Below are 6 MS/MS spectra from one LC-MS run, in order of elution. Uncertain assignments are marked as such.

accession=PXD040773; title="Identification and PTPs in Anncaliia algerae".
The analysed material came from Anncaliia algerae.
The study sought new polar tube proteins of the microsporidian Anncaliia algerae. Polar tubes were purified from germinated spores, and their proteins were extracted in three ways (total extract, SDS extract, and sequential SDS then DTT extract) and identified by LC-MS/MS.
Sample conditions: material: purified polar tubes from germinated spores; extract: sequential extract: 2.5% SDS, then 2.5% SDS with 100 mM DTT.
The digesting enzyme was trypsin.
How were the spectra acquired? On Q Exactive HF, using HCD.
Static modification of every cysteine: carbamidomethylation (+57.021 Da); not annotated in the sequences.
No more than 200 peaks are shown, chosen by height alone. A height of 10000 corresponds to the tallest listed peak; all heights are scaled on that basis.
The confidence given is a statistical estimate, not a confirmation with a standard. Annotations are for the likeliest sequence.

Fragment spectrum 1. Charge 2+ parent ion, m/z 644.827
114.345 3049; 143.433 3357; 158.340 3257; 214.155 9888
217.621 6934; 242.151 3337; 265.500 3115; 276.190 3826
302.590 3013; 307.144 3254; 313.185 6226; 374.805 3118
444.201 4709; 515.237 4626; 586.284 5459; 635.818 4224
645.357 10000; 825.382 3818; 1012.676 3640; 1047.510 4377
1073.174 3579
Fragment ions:
- a2, 214.16
- b2, 242.15
- y2, 307.14
- b3, 313.19
- y3, 444.20
- y4, 515.24
- y5, 586.28
- p-H2O++, 635.82
- y9, 1047.51
Proposed sequence: QLAINYAAHCK, 99%
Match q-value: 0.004
Taxon: Anncaliia algerae

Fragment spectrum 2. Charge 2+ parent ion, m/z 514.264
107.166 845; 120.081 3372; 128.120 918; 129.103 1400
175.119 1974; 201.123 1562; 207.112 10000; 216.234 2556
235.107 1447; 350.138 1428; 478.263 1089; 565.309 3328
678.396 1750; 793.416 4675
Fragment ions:
- imm F, 120.08
- y1, 175.12
- a2, 207.11
- b2, 235.11
- b3, 350.14
- y4, 565.31
- y5, 678.40
- y6, 793.42
Proposed sequence: SFDILNYR, 99%
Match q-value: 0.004
Taxon: Anncaliia algerae

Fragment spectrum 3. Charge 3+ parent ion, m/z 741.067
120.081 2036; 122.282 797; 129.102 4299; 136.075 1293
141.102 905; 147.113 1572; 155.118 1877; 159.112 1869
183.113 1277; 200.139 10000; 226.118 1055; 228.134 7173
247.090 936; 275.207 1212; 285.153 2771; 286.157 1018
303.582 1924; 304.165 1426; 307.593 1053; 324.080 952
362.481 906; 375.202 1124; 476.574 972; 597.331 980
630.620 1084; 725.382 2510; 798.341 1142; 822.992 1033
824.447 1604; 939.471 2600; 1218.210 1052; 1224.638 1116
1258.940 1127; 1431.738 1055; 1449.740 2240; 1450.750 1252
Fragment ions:
- imm F, 120.08
- y1-H2O, 129.10
- imm Y, 136.08
- y1, 147.11
- a2, 200.14
- int(PQ), 226.12
- b2, 228.13
- y2, 275.21
- b3, 285.15
- b3 isotope, 286.16
- int(GFV), 304.17
- int(GLGF), 375.20
- y13++, 725.38
- y7, 824.45
- y8, 939.47
- y11, 1224.64
- y13-H2O, 1431.74
- y13, 1449.74
- y13 isotope, 1450.75
Proposed sequence: NIGLGFVAPQTAIN(+0.98)GTYIDKK, 90%
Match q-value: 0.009
Taxon: Anncaliia algerae

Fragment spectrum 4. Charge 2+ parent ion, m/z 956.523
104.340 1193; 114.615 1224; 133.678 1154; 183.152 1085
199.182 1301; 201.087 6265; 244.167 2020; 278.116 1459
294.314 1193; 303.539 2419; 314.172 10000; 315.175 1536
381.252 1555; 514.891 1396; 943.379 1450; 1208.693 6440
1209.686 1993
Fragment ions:
- b2, 201.09
- y2, 244.17
- int(YN), 278.12
- b3, 314.17
- b3 isotope, 315.18
- int(PIAV), 381.25
- y12, 1208.69
- y12 isotope, 1209.69
Proposed sequence: AELIYNPDGTPIAVLTPK, 60%

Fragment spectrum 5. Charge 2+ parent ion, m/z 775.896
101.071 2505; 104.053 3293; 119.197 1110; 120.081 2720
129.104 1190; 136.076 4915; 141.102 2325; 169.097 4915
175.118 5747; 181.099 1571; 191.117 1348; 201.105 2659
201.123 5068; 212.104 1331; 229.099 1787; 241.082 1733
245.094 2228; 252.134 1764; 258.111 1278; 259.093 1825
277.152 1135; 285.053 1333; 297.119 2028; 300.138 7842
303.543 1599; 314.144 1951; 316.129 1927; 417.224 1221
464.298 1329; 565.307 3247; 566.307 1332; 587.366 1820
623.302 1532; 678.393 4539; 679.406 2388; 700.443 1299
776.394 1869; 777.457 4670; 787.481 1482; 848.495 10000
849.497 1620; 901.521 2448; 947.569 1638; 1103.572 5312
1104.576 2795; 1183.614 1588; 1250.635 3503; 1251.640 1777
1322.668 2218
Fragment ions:
- imm M, 104.05
- imm F, 120.08
- y1, 175.12
- a2, 201.11
- b2, 229.10
- b3, 300.14
- y4, 587.37
- y5, 700.44
- y6, 787.48
- y7, 901.52
- y9, 1103.57
- y9 isotope, 1104.58
- y10, 1250.64
- y10 isotope, 1251.64
Proposed sequence: MPAFSDNSIWIIR isolated at M+1, 99%
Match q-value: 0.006
Taxon: Anncaliia algerae

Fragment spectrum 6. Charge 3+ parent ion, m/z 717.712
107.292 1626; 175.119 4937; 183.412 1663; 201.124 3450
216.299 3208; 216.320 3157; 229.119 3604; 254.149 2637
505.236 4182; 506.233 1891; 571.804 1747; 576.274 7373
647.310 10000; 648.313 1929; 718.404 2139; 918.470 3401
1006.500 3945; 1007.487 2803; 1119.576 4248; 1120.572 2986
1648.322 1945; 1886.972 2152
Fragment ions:
- y1, 175.12
- a2, 201.12
- b2, 229.12
- y5, 505.24
- y6, 576.27
- y7, 647.31
- y7 isotope, 648.31
- y10, 918.47
- b9, 1006.50
- b10, 1119.58
- b10 isotope, 1120.57
Proposed sequence: DIIQNHVGEIIGTLAAGTGDR isolated at M+1, 90%
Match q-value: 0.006
Taxon: Anncaliia algerae